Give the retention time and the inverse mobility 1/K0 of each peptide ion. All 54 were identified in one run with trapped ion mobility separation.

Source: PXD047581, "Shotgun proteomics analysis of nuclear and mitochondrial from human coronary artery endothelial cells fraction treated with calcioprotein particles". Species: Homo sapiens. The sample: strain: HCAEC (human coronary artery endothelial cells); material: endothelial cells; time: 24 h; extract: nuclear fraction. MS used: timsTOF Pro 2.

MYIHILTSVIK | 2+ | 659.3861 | 36.4 min | 1.002
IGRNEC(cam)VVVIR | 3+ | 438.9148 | 15.3 min | 0.797
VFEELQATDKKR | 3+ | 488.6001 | 11.4 min | 0.792
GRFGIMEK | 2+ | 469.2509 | 11.9 min | 0.792
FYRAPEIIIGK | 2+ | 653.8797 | 26.6 min | 0.974
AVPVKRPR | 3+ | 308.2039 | 7.0 min | 0.656
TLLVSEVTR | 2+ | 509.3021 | 22.9 min | 0.857
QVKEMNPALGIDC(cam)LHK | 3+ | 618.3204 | 21.5 min | 0.932
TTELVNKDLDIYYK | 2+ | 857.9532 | 27.6 min | 1.127
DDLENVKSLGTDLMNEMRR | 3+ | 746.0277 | 42.9 min | 0.978
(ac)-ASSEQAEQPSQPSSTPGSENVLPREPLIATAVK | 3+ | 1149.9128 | 38.8 min | 1.140
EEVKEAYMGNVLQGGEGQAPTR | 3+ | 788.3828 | 24.0 min | 0.913
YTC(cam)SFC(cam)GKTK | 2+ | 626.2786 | 8.2 min | 0.939
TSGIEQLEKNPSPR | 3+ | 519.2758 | 14.3 min | 0.817
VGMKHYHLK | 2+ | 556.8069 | 7.3 min | 0.892
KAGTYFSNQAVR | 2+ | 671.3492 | 10.6 min | 0.952
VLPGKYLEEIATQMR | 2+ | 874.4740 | 40.8 min | 1.140
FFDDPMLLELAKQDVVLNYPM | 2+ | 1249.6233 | 53.4 min | 1.306
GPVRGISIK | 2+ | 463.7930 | 11.5 min | 0.814
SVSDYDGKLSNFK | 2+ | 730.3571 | 18.0 min | 1.026
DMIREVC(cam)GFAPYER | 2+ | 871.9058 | 32.2 min | 1.068
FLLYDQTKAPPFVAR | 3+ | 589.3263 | 37.2 min | 0.837
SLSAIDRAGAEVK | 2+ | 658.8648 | 14.6 min | 0.949
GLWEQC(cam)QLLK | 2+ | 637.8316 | 32.3 min | 0.941
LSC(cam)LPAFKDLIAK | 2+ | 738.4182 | 37.3 min | 1.034
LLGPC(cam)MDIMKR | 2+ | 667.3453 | 27.5 min | 0.981
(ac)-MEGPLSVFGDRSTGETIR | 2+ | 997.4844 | 44.5 min | 1.201
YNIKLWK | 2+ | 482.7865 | 21.4 min | 0.834
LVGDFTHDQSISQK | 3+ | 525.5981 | 17.1 min | 0.817
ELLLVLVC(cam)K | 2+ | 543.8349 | 42.4 min | 0.872
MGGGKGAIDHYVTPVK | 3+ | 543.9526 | 13.7 min | 0.828
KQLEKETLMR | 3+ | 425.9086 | 8.4 min | 0.769
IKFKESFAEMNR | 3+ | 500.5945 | 17.1 min | 0.786
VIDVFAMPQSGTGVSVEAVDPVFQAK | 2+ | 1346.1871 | 50.3 min | 1.349
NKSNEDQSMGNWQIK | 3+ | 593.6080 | 16.1 min | 0.837
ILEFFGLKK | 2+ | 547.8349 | 33.5 min | 0.888
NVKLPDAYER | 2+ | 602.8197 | 15.0 min | 0.924
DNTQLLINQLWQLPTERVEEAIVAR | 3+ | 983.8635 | 52.5 min | 1.029
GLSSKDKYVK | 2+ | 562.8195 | 7.2 min | 0.888
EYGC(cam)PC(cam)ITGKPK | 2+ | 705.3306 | 10.9 min | 1.004
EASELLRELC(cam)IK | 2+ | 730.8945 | 33.7 min | 1.020
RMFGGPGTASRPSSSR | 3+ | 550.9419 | 8.3 min | 0.876
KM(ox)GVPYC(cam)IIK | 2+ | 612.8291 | 17.5 min | 0.916
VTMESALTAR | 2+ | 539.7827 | 18.6 min | 0.865
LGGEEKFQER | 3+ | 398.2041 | 9.0 min | 0.703
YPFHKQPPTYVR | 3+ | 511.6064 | 12.0 min | 0.829
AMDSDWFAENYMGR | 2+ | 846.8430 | 38.9 min | 1.046
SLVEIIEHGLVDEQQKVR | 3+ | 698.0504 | 42.3 min | 0.927
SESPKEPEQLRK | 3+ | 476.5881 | 7.7 min | 0.790
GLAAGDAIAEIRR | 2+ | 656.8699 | 22.2 min | 1.003
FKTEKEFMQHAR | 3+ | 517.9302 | 9.1 min | 0.809
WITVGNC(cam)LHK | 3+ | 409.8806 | 19.8 min | 0.718
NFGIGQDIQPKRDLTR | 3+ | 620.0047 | 20.7 min | 0.864
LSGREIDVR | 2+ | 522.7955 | 10.2 min | 0.870